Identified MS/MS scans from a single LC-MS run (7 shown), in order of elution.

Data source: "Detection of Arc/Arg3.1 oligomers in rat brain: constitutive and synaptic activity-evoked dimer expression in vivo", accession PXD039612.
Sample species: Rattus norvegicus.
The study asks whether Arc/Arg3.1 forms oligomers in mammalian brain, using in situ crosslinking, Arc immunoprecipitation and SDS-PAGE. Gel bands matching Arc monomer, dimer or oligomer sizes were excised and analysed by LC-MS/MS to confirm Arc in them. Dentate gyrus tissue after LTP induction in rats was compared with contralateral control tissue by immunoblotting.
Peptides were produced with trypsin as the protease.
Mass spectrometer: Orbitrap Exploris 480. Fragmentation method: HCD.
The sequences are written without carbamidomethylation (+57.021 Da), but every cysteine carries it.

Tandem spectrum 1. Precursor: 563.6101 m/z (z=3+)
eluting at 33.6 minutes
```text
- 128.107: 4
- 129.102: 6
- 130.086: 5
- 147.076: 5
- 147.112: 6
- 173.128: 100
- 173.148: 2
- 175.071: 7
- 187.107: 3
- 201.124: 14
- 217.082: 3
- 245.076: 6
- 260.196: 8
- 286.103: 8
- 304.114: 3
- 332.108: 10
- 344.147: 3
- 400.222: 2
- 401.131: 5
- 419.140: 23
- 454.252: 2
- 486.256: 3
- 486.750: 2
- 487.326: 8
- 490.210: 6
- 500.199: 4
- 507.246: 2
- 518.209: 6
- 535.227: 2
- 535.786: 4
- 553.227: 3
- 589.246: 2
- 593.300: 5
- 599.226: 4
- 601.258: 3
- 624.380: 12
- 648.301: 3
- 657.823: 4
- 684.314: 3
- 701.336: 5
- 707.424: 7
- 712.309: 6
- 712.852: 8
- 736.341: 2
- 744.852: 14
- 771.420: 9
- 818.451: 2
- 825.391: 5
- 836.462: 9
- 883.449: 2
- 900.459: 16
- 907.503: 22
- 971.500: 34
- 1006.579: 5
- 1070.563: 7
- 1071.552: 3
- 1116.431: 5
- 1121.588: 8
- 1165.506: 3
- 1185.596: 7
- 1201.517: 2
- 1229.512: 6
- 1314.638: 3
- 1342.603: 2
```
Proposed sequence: TVSSEDVAEM(ox)HNILK (99%)
Bonds covered: 12 of 14
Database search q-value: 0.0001
Observed mass: 1687.808 Da
Matched peaks: 147.112 y1 +K, 260.196 y2 +L, 487.326 y4 +NI, 624.380 y5 +H, 771.420 y6 +M(ox), 900.459 y7 +E, 971.500 y8 +A, 486.256 y8(2+), 1070.563 y9 +V, 535.786 y9(2+), 1185.596 y10 +D, 593.300 y10(2+), 1314.638 y11 +E, 657.823 y11(2+), 701.336 y12(2+) +S, 744.852 y13(2+) +S, 201.124 b2 +TV, 129.102 y1-18, 130.086 y1-17, 707.424 y6-64, 836.462 y7-64, 907.503 y8-64, 454.252 y8-64(2+), 1121.588 y10-64, 712.852 y13-64(2+), 736.341 y13-17(2+), 173.128 a2, 147.076 int SS-28, 175.071 int SS, 187.107 int VS, 217.082 int SE, 245.076 int ED, 286.103 int SSE-18, 304.114 int SSE, 332.108 int SED, 344.147 int EDV, 419.140 int SSED

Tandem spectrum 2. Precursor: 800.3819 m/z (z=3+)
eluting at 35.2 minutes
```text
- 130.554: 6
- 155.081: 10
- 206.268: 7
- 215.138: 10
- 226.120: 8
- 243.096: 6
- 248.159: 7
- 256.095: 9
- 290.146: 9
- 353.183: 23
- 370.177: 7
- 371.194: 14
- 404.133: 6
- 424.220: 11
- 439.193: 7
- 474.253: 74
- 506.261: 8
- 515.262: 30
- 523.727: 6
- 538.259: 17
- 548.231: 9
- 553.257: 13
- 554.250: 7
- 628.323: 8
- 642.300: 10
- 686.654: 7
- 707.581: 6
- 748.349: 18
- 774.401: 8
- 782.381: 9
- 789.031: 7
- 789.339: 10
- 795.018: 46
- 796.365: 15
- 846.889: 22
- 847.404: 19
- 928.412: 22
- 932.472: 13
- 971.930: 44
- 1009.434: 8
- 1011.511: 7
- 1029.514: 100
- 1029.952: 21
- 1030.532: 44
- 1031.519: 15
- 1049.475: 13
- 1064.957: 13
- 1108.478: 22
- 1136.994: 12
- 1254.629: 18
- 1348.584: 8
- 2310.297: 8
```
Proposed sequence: ELQAEATSSNNPGAPGTNSVPETK (90%)
Bonds covered: 8 of 23
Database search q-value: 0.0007
Observed mass: 2398.124 Da
Matched peaks: 248.159 y2 +TK, 474.253 y4 +PE, 774.401 y7 +NSV, 932.472 y9 +GT, 1029.514 y10 +P, 515.262 y10(2+), 1254.629 y13 +PGA, 371.194 b3 +ELQ, 642.300 b6 +AEA, 1011.511 y10-18, 506.261 y10-18(2+), 353.183 b3-18, 424.220 b4-18, 553.257 b5-18, 554.250 b5-17, 215.138 a2, 155.081 int PG

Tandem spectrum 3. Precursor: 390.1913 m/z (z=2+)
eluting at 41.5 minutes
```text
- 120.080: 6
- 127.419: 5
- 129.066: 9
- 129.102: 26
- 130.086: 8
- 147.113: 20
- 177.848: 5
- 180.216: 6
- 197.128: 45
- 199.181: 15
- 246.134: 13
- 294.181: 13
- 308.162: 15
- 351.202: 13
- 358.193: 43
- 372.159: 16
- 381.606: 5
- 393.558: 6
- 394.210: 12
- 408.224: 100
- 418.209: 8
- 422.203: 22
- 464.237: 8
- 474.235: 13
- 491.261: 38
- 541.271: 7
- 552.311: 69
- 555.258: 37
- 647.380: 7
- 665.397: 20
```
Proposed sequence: (pyro)-QIM(ox)GGFK (99%)
Bonds covered: 5 of 6
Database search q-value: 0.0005
Observed mass: 778.368 Da
Matched peaks: 147.113 y1 +K, 294.181 y2 +F, 351.202 y3 +G, 408.224 y4 +G, 555.258 y5 +M(ox), 372.159 b3 +(pyro)-QIM(ox), 129.102 y1-18, 130.086 y1-17, 491.261 y5-64, 308.162 b3-64, 422.203 b5-64, 197.128 a2, 358.193 p-64(2+), 120.080 imm. F

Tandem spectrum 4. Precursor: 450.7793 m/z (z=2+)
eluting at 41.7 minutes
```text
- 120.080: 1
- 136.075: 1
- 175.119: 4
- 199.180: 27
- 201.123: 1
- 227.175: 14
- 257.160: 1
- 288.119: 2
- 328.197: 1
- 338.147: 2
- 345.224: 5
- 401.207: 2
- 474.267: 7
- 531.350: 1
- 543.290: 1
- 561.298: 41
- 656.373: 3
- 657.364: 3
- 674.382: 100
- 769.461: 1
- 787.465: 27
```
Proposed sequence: ILLSEAVR (99%)
Bonds covered: 6 of 7
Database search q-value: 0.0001
Observed mass: 899.544 Da
Matched peaks: 175.119 y1 +R, 345.224 y3 +AV, 474.267 y4 +E, 561.298 y5 +S, 674.382 y6 +L, 787.465 y7 +L, 227.175 b2 +IL, 257.160 y2-17, 328.197 y3-17, 543.290 y5-18, 656.373 y6-18, 769.461 y7-18, 199.180 a2, 201.123 int LS, 288.119 int SEA

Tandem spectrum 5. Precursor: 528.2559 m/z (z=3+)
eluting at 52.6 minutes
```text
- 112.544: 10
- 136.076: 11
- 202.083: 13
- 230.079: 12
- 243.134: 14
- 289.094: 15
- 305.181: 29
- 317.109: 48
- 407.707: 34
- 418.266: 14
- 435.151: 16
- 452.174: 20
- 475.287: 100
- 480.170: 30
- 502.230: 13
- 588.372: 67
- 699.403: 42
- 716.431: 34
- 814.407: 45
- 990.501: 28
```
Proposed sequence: SNDYIGGCQLGISAK (99%)
Bonds covered: 9 of 14
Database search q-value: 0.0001
Observed mass: 1581.746 Da
Matched peaks: 305.181 y3 +SAK, 418.266 y4 +I, 475.287 y5 +G, 588.372 y6 +L, 716.431 y7 +Q, 990.501 y10 +GGC, 202.083 b2 +SN, 317.109 b3 +D, 480.170 b4 +Y, 699.403 y7-17, 452.174 a4, 230.079 int ND, 289.094 int CQ, 136.076 imm. Y

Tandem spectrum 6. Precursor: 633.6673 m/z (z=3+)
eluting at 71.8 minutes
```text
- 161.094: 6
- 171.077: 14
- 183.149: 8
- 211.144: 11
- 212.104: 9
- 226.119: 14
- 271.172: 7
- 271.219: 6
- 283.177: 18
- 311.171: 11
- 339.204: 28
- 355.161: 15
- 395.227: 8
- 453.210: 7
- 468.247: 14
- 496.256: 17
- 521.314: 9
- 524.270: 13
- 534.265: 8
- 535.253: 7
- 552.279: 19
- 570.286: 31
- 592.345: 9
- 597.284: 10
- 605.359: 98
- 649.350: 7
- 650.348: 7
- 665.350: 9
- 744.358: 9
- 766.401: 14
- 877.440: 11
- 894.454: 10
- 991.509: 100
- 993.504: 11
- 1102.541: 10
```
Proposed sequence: TSAPGGVPLQPQELEFTK (90%)
Bonds covered: 6 of 17
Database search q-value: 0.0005
Observed mass: 1897.980 Da
Matched peaks: 395.227 y3 +FTK, 524.270 y4 +E, 766.401 y6 +EL, 894.454 y7 +Q, 991.509 y8 +P, 496.256 y8(2+), 665.350 y11(2+) +PLQ, 570.286 b7, 1102.541 y9-17, 171.077 b2-18, 453.210 b6-18, 552.279 b7-18, 161.094 a2, 183.149 int PL-28, 211.144 int PL, 212.104 int PGG, 226.119 int QP, 311.171 int PGGV, 339.204 int PLQ, 355.161 int PQE, 468.247 int PQEL, 597.284 int PQELE, 744.358 int PQELEF

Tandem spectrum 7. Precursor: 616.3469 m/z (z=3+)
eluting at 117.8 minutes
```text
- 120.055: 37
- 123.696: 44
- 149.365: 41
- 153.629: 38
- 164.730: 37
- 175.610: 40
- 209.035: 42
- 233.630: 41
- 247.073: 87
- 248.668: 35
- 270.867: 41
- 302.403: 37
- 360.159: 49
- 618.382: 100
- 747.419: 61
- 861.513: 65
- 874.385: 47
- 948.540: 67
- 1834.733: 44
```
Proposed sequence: DMLILVDVSGSVSGLTLK (90%)
Bonds covered: 5 of 17
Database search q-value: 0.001
Observed mass: 1846.019 Da
Matched peaks: 618.382 y6, 861.513 y9 +GSV, 948.540 y10 +S, 247.073 b2 +DM, 360.159 b3 +L